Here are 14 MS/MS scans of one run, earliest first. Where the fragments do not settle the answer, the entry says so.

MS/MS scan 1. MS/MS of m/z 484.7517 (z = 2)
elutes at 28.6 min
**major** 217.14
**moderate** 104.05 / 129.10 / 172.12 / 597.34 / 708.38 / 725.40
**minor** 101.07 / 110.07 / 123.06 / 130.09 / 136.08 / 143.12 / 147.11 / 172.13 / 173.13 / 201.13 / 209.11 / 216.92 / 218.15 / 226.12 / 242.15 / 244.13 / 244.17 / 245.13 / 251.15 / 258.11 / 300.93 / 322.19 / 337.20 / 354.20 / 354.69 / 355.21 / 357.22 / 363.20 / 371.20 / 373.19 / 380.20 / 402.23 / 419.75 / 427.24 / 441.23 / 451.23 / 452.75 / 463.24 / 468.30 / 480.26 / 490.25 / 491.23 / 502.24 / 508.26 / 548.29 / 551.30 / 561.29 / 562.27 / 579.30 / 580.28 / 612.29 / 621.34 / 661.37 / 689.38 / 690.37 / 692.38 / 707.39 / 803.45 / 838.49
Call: DKIGNFM[Oxidation]K
Confidence: good
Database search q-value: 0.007
Order not shown by the fragments: G4-N5, F6-M7
Fragment matches: y1 = 147.11, y3 = 441.23, y5 = 612.29, y7(2+) = 427.24, b2 = 244.13, b3 = 357.22, y1-H2O = 129.10, y1-NH3 = 130.09, y5-CH4SO = 548.29, y6-CH4SO = 661.37, b2-H2O = 226.12, precursor-CH4SO(2+) = 452.75, Imm-M = 104.05
Likely also present: MIQELHAK (2+), giving y2 = 218.15, b2 = 245.13, y3 = 355.21, b3 = 373.19, y4 = 468.30, b4 = 502.24, y5 = 597.34, y6 = 725.40, y7 = 838.49

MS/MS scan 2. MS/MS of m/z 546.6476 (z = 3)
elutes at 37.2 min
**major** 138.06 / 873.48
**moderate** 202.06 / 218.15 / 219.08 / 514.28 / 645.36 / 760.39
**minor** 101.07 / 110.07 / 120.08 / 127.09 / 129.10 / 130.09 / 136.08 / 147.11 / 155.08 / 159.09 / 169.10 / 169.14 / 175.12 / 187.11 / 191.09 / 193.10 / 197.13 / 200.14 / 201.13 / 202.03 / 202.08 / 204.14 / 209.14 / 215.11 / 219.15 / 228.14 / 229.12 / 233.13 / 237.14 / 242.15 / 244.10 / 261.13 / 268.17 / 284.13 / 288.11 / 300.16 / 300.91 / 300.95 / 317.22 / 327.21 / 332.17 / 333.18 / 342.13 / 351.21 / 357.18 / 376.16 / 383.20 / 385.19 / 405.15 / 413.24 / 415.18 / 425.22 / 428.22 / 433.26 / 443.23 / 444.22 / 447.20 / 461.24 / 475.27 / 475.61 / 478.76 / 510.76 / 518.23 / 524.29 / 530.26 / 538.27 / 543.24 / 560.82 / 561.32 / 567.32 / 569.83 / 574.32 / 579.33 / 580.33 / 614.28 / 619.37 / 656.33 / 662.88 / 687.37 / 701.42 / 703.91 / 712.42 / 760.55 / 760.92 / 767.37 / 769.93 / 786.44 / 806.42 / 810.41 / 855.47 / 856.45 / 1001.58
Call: VDVSVHTAKPGMVIGK
Confidence: good
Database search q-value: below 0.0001
Organism: Leuconostoc gelidum
Order not shown by the fragments: H6-K9, P10-V13
Fragment matches: y1 = 147.11, y2 = 204.14, y3 = 317.22, y7 = 701.42, y7(2+) = 351.21, y11(2+) = 569.83, y12(2+) = 619.37, y13(2+) = 662.88, y14(2+) = 712.42, y15(2+) = 769.93, b2 = 215.11, y1-H2O = 129.10, y1-NH3 = 130.09, y11-H2O(2+) = 560.82, y11-NH3(2+) = 561.32, y14-NH3(2+) = 703.91, y15-H2O(2+) = 760.92, b4-H2O = 383.20, a2 = 187.11, Imm-H = 110.07
Likely also present: AM[Oxidation]LDALQDAK (2+), giving y2 = 218.15, b2 = 219.08, b3 = 332.17, y3 = 333.18, b4 = 447.20, y4 = 461.24, b5 = 518.23, y6 = 645.36, y7 = 760.39, y8 = 873.48

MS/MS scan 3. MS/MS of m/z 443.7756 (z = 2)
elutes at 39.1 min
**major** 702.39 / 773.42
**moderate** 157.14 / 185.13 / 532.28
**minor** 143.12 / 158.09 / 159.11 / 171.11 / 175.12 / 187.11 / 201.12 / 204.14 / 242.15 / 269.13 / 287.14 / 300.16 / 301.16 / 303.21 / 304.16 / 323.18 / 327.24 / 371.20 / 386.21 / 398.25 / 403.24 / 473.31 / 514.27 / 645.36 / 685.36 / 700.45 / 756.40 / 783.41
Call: SVNIAVVGK
Confidence: fair
Other candidates: LKIDIER - speculative
More than one sequence is compatible with the scan.
Fragment matches under the best match: y2 = 204.14, y3 = 303.21, y5 = 473.31, y7 = 700.45, b2 = 187.11, b3 = 301.16, a2 = 159.11

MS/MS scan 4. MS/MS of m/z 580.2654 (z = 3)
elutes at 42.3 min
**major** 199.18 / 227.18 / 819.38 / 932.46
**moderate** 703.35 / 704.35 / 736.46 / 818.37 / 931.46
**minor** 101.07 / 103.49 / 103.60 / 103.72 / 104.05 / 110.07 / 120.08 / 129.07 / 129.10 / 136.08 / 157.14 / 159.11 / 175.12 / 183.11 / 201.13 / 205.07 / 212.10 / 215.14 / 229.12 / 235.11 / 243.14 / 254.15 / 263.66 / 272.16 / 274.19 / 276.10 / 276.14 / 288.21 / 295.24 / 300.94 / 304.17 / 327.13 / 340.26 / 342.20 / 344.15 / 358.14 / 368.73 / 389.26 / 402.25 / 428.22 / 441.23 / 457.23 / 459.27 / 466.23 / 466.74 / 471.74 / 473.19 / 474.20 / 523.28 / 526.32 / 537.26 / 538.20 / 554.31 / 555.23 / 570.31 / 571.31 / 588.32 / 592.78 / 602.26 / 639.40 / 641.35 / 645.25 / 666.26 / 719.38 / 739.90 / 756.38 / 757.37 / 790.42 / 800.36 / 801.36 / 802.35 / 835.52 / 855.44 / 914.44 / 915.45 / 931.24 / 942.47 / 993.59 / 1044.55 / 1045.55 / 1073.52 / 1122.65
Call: M[Oxidation]GADFQMSVDSIHER
Confidence: good
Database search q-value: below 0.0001
Order not shown by the fragments: M1-G2, D4-F5
Fragment matches: y1 = 175.12, y2 = 304.17, y3 = 441.23, y4 = 554.31, y5 = 641.35, y6 = 756.38, y7 = 855.44, y7(2+) = 428.22, y8 = 942.47, y8(2+) = 471.74, y9 = 1073.52, y9(2+) = 537.26, b2 = 205.07, b3 = 276.10, b5 = 538.20, b6 = 666.26, y10-NH3(2+) = 592.78, b3-CH4SO = 212.10, b4-CH4SO = 327.13, b5-CH4SO = 474.20, b6-CH4SO = 602.26, Imm-Q = 101.07, Imm-M = 104.05, Imm-H = 110.07, Imm-F = 120.08
Likely also present: LLIDDEGQVR (2+), giving b2 = 227.18, y2 = 274.19, b3 = 340.26, y3 = 402.25, y4 = 459.27, y5 = 588.32, y6 = 703.35, y7 = 818.37, y8 = 931.46, y9 = 1044.55

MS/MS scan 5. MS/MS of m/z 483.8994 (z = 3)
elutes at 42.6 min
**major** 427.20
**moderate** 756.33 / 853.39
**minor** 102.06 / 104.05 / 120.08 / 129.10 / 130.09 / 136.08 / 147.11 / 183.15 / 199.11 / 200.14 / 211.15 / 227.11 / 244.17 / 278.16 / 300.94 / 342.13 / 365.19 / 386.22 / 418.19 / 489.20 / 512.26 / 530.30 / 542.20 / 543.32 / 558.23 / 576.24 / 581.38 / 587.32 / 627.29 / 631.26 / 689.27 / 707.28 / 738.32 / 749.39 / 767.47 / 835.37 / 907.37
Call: SAHGDYFELADPK
Confidence: good
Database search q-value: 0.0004
Order not shown by the fragments: S1-E8, L9-D11
Fragment matches: y1 = 147.11, y2 = 244.17, y5 = 543.32, b8 = 907.37, y1-H2O = 129.10, y1-NH3 = 130.09, Imm-E = 102.06, Imm-F = 120.08, Imm-Y = 136.08

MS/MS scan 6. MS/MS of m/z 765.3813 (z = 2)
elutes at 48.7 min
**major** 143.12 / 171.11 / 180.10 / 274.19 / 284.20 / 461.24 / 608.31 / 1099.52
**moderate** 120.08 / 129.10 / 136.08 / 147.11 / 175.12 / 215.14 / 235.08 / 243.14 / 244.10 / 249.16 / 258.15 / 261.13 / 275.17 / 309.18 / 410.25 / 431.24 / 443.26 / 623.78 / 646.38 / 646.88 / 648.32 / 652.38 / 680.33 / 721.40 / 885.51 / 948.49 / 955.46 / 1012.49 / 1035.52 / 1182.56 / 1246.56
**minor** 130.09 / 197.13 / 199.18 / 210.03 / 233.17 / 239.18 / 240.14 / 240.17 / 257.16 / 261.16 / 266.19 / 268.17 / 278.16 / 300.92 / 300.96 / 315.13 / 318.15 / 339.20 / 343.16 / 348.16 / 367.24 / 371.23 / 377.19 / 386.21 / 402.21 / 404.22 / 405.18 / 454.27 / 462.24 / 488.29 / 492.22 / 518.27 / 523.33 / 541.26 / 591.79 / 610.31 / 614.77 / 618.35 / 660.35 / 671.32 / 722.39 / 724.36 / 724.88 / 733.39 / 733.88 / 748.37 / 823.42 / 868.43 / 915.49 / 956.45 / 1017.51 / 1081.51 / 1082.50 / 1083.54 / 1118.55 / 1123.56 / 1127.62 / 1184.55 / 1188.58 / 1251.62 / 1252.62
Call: GILM[Oxidation]SGSM[Oxidation]IFGEQK
Confidence: firm
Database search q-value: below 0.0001
Order not shown by the fragments: G1-I2
Fragment matches: y1 = 147.11, y2 = 275.17, y3 = 404.22, y4 = 461.24, y5 = 608.31, y6 = 721.40, y7 = 868.43, y8 = 955.46, y9 = 1012.49, y10 = 1099.52, y11 = 1246.56, y11(2+) = 623.78, y12(2+) = 680.33, b2 = 171.11, b3 = 284.20, b4 = 431.24, b5 = 518.27, y1-H2O = 129.10, y1-NH3 = 130.09, y2-H2O = 257.16, y2-NH3 = 258.15, y3-H2O = 386.21, y9-CH4SO = 948.49, y10-CH4SO = 1035.52, y10-H2O = 1081.51, y10-NH3 = 1082.50, y10-H2O(2+) = 541.26, y11-CH4SO = 1182.56, y11-CH4SO(2+) = 591.79, y11-H2O(2+) = 614.77, y12-CH4SO(2+) = 648.32, y12-H2O(2+) = 671.32, b3-H2O = 266.19, b4-CH4SO = 367.24, b5-CH4SO = 454.27, a2 = 143.12, int IF-CO = 233.17, int M[Oxidation]S = 235.08, int LM[Oxidation] = 261.13, int IF = 261.16, int GEQ = 315.13, int LM[Oxidation]SG = 405.18, Imm-F = 120.08

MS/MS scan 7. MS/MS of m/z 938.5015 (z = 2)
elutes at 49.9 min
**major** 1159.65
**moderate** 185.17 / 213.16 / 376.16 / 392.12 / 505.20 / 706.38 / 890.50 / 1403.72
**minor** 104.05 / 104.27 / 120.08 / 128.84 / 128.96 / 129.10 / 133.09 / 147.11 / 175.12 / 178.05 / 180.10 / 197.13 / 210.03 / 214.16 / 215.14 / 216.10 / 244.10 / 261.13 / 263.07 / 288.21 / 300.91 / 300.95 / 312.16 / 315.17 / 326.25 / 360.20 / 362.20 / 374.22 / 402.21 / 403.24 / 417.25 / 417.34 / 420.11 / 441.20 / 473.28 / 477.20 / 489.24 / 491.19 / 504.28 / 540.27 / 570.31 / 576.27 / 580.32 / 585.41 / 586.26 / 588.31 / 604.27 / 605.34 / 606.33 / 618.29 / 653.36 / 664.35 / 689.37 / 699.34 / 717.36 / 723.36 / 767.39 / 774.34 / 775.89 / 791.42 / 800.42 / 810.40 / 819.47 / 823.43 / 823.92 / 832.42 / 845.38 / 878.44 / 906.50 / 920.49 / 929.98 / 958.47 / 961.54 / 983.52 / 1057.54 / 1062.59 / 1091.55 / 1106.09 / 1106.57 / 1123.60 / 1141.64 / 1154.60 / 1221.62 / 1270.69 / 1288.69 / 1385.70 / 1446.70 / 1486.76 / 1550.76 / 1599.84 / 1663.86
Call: VIIM[Oxidation]DEPTAALTTSEIR
Confidence: firm
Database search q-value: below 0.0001
Order not shown by the fragments: V1-I2
Fragment matches: y1 = 175.12, y2 = 288.21, y3 = 417.25, y4 = 504.28, y5 = 605.34, y6 = 706.38, y7 = 819.47, y8 = 890.50, y9 = 961.54, y10 = 1062.59, y11 = 1159.65, y11(2+) = 580.32, y12 = 1288.69, y13 = 1403.72, y14 = 1550.76, y15(2+) = 832.42, b2 = 213.16, b3 = 326.25, b4 = 473.28, b5 = 588.31, b6 = 717.36, b10 = 1057.54, y11-H2O = 1141.64, y12-H2O = 1270.69, y13-H2O = 1385.70, y14-CH4SO = 1486.76, y15-CH4SO = 1599.84, y15-CH4SO(2+) = 800.42, y15-NH3(2+) = 823.92, b5-H2O = 570.31, b6-CH4SO = 653.36, b6-H2O = 699.34, a2 = 185.17, precursor-CH4SO(2+) = 906.50, precursor-NH3(2+) = 929.98, int LT-H2O = 197.13, int LT = 215.14, int IM[Oxidation] = 261.13, int M[Oxidation]D = 263.07, int IIM[Oxidation] = 374.22, int IM[Oxidation]D = 376.16, int M[Oxidation]DE = 392.12, int IIM[Oxidation]D = 489.24, int IM[Oxidation]DE = 505.20, Imm-M = 104.05

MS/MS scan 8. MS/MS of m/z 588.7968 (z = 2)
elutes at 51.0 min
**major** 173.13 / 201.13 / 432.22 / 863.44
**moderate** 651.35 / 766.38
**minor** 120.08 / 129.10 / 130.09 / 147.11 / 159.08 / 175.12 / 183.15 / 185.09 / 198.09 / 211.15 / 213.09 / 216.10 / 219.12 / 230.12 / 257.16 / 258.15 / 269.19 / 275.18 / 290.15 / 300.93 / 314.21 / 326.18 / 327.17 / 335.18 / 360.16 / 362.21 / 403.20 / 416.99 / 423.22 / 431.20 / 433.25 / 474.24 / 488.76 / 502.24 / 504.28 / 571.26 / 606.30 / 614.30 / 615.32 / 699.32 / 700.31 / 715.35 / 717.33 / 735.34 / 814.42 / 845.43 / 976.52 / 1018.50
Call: GTGFVTYFER
Confidence: good
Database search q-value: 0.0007
Order not shown by the fragments: G1-T2, Y7-E9
Fragment matches: y1 = 175.12, y4 = 614.30, y5 = 715.35, y6 = 814.42, y8 = 1018.50, b2 = 159.08, b3 = 216.10, b3-H2O = 198.09, Imm-F = 120.08
Likely also present: SLLPDFAASQK (2+), giving y1 = 147.11, b2 = 201.13, y2 = 275.18, b3 = 314.21, y3 = 362.21, y4 = 433.25, y5 = 504.28, y6 = 651.35, y7 = 766.38, y8 = 863.44, y9 = 976.52

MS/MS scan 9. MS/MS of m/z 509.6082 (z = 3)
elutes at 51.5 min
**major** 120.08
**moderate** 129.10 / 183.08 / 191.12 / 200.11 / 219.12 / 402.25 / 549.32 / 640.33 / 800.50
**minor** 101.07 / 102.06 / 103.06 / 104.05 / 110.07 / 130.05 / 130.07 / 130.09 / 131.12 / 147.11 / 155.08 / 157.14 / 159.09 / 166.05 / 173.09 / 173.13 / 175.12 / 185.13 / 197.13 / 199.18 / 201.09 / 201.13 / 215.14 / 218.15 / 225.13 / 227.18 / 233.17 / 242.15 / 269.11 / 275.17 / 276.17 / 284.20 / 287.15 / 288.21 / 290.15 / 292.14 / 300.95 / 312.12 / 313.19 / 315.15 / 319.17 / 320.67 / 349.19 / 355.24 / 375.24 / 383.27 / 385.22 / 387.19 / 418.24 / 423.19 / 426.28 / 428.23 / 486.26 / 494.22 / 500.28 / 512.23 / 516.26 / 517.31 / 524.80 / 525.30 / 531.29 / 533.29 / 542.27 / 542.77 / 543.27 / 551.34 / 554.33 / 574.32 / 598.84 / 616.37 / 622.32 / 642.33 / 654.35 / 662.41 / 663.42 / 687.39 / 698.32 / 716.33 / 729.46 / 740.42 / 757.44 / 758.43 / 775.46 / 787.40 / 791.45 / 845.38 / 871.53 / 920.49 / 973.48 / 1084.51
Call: AQIIQWFPGHMAK
Confidence: firm
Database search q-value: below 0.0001
Order not shown by the fragments: A1-Q2
Fragment matches: y1 = 147.11, y2 = 218.15, y3 = 349.19, y4 = 486.26, y5 = 543.27, y6 = 640.33, y6(2+) = 320.67, y7 = 787.40, y8 = 973.48, b2 = 200.11, b3 = 313.19, b4 = 426.28, b5 = 554.33, b6 = 740.42, y1-H2O = 129.10, y1-NH3 = 130.09, y2-NH3 = 201.13, y9-NH3 = 1084.51, y9-NH3(2+) = 542.77, b2-NH3 = 183.08, int PGH = 292.14, int QII = 355.24, int PGHM = 423.19, int IQW = 428.23, int PGHMA = 494.22, Imm-Q = 101.07, Imm-M = 104.05, Imm-H = 110.07, Imm-F = 120.08, Imm-W = 159.09
Likely also present: EAEFKEELFNLR (3+), giving y1 = 175.12, b2 = 201.09, y2 = 288.21, y3 = 402.25, y4 = 549.32, y5 = 662.41, y6 = 791.45, y7 = 920.49

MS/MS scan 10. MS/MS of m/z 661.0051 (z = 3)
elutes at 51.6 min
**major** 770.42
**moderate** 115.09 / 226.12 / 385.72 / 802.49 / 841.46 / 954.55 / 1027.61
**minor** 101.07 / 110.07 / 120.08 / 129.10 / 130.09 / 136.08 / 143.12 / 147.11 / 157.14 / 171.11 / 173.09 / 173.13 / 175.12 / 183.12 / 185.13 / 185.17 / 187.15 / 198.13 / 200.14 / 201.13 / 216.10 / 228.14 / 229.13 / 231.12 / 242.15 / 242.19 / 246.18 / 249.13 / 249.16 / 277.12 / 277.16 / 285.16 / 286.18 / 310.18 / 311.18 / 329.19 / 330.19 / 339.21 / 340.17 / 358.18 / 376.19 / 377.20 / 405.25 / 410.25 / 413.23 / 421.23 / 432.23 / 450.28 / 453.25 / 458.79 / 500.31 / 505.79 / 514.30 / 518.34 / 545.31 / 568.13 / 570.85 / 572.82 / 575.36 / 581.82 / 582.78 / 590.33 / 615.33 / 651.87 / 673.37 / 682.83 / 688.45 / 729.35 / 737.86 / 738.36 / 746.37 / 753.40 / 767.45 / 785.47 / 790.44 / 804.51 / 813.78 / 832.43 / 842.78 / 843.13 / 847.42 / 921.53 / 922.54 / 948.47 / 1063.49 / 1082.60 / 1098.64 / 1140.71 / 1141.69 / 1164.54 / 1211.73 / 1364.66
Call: EFVIQSITDTTMTTHTR
Confidence: good
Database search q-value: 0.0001
Organism: Leuconostoc gelidum
Order not shown by the fragments: E1-F2, I4-Q5, S6-I7, H15-T16
Fragment matches: y1 = 175.12, y3 = 413.23, y5 = 615.33, y6 = 746.37, y7 = 847.42, y8 = 948.47, y9 = 1063.49, y10 = 1164.54, y10(2+) = 582.78, y12 = 1364.66, y12(2+) = 682.83, b2 = 277.12, b3 = 376.19, y6-NH3 = 729.35, y13-H2O(2+) = 737.86, y13-NH3(2+) = 738.36, b3-H2O = 358.18, a2 = 249.13, Imm-Q = 101.07, Imm-H = 110.07, Imm-F = 120.08
Likely also present: KLYLGINPQLAPQIQER (3+), giving b2 = 242.19, b3 = 405.25, y3 = 432.23, b4 = 518.34, y4 = 545.31, b5 = 575.36, y5 = 673.37, b6 = 688.45, y6 = 770.42, b7 = 802.49, y7 = 841.46, y8 = 954.55, b9 = 1027.61, b11 = 1211.73

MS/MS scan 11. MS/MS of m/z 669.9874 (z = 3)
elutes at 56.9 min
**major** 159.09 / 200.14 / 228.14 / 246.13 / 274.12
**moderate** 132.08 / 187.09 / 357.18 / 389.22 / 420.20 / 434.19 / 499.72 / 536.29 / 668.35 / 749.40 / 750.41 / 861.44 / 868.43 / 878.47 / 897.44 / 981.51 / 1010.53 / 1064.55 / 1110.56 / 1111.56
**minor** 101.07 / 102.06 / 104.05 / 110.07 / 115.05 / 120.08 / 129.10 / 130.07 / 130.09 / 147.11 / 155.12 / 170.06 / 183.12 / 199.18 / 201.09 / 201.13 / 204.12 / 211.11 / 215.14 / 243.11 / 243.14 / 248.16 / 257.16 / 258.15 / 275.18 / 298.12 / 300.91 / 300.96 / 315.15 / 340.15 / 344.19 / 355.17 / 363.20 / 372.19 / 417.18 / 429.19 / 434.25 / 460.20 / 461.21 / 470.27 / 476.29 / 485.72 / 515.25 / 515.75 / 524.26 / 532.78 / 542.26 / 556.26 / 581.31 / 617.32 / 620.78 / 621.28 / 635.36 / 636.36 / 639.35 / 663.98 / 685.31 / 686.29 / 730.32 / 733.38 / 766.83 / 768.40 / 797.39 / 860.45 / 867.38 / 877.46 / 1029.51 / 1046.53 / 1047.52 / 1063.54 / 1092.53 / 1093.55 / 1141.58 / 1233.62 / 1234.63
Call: [Gln->pyro-Glu]-QREEFGHMIEEYITSR
Confidence: firm
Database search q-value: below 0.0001
Order not shown by the fragments: Q1-G6, T14-R16
Fragment matches: y3 = 363.20, y4 = 476.29, y5 = 639.35, y6 = 768.40, y7 = 897.44, y8 = 1010.53, y9 = 1141.58, b6 = 730.32, b7 = 867.38, b7(2+) = 434.19, b8(2+) = 499.72, b9(2+) = 556.26, b10(2+) = 620.78, b11(2+) = 685.31, b12(2+) = 766.83, y13-H2O(2+) = 797.39, precursor-H2O(3+) = 663.98, Imm-Q = 101.07, Imm-E = 102.06, Imm-M = 104.05, Imm-H = 110.07, Imm-F = 120.08, b10(2+) 13C = 621.28
Likely also present: NLEIAESFWTK (2+), giving y1 = 147.11, b2 = 228.14, y2 = 248.16, b3 = 357.18, y3 = 434.25, b4 = 470.27, y4 = 581.31, y5 = 668.35, y7 = 868.43, y8 = 981.51, y9 = 1110.56

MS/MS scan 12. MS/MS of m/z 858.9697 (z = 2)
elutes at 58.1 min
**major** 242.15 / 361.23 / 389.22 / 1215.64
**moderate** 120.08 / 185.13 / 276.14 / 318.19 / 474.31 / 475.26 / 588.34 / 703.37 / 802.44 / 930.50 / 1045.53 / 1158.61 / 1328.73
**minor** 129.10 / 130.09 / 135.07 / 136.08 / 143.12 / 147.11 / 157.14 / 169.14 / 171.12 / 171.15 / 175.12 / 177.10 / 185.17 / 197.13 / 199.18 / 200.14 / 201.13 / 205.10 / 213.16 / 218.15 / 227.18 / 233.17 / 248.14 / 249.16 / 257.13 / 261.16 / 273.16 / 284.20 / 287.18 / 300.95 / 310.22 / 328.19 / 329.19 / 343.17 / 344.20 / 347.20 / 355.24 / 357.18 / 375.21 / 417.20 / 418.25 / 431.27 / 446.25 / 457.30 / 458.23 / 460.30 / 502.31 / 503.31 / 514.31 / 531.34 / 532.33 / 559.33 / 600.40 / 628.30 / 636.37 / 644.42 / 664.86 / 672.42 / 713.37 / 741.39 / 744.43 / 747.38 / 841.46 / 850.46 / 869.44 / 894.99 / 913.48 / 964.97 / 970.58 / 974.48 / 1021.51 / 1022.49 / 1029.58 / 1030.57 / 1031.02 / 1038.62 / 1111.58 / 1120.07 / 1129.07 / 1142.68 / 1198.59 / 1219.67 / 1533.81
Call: LAGFIGLDQVDIQEAK
Confidence: firm
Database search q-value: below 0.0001
Order not shown by the fragments: L1-A2
Fragment matches: y1 = 147.11, y2 = 218.15, y3 = 347.20, y4 = 475.26, y5 = 588.34, y6 = 703.37, y7 = 802.44, y8 = 930.50, y9 = 1045.53, y10 = 1158.61, y11 = 1215.64, y12 = 1328.73, y12(2+) = 664.86, b2 = 185.13, b3 = 242.15, b4 = 389.22, b5 = 502.31, b6 = 559.33, b7 = 672.42, y1-H2O = 129.10, y1-NH3 = 130.09, y2-H2O = 200.14, y2-NH3 = 201.13, y3-H2O = 329.19, y4-NH3 = 458.23, b11-H2O = 1111.58, a2 = 157.14, a4 = 361.23, a5 = 474.31, a7 = 644.42, precursor-NH3(2+) = 850.46, int IG-CO = 143.12, int IG = 171.12, int GF-CO = 177.10, int GF = 205.10, int FI-CO = 233.17, int FI = 261.16, int AGF = 276.14, int IGL = 284.20, int GFI = 318.19, int VDI = 328.19, int DQV = 343.17, int LDQ = 357.18, int GFIG = 375.21, int FIGL = 431.27, Imm-F = 120.08

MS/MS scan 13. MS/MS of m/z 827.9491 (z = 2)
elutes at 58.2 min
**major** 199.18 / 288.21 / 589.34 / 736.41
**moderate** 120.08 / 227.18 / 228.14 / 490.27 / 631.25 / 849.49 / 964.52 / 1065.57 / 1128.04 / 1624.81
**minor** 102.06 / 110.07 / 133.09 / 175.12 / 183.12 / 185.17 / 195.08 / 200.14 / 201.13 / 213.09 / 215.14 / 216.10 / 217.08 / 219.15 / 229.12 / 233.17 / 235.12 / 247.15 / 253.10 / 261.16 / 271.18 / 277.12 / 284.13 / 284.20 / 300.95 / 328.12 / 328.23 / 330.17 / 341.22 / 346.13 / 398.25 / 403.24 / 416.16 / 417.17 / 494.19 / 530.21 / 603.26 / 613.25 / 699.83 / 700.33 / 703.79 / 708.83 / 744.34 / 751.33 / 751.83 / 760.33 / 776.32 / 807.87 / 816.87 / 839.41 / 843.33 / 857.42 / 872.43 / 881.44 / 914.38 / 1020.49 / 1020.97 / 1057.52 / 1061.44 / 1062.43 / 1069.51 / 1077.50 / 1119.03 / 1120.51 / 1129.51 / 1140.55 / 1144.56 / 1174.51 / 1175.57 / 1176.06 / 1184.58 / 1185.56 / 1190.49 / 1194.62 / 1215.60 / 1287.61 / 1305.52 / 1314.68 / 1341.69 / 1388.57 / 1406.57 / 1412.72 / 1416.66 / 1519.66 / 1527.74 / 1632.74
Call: INIVASTDFYAELAK
Confidence: good
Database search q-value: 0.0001
Organism: Leuconostoc gelidum
Order not shown by the fragments: I1-N2, T7-K15
Fragment matches: y9 = 1057.52, y10 = 1144.56, y11 = 1215.60, y12 = 1314.68, b2 = 228.14, b3 = 341.22, y2-NH3 = 201.13, a2 = 200.14, Imm-E = 102.06, Imm-F = 120.08

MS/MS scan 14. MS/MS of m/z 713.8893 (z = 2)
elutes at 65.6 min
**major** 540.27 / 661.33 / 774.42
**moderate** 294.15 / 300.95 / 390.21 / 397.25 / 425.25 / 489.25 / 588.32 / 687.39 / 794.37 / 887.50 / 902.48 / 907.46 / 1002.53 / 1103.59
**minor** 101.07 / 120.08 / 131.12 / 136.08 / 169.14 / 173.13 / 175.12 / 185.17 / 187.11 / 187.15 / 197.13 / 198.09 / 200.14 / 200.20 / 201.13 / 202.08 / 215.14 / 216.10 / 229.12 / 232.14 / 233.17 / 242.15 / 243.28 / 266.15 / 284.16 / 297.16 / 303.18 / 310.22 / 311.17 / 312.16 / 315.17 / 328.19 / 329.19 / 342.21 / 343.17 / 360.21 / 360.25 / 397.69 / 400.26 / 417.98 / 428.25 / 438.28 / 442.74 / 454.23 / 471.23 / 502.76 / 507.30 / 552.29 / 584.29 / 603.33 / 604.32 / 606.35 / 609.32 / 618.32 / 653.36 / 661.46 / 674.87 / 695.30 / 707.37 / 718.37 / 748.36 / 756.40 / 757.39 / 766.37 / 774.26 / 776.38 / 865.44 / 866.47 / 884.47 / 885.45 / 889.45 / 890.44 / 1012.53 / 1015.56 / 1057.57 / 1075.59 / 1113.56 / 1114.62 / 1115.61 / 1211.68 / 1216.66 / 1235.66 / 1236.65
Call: [Gln->pyro-Glu]-QTVIDLLGDVSQR
Confidence: firm
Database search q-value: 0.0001
Order not shown by the fragments: Q1-V3, D9-V10
Fragment matches: y1 = 175.12, y2 = 303.18, y3 = 390.21, y5 = 604.32, y6 = 661.33, y7 = 774.42, y8 = 887.50, y9 = 1002.53, y10 = 1115.61, b3 = 312.16, b4 = 425.25, b5 = 540.27, b6 = 653.36, y7-H2O = 756.40, y7-NH3 = 757.39, b3-H2O = 294.15, a3 = 284.16, a4 = 397.25, int TV-CO = 173.13, int VS = 187.11, int SQ-H2O = 198.09, int TV = 201.13, int SQ = 216.10, int ID = 229.12, int VSQ-H2O = 297.16, int VSQ = 315.17, int VID = 328.19, int IDL = 342.21, Imm-Q = 101.07

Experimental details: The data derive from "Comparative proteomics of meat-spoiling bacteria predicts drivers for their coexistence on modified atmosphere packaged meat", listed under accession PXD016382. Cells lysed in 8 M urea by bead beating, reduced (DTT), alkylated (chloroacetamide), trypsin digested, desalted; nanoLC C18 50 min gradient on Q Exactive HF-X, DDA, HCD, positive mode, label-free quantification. The digestion used trypsin. MS2 spectra: HCD, acquired on Q Exactive HF-X.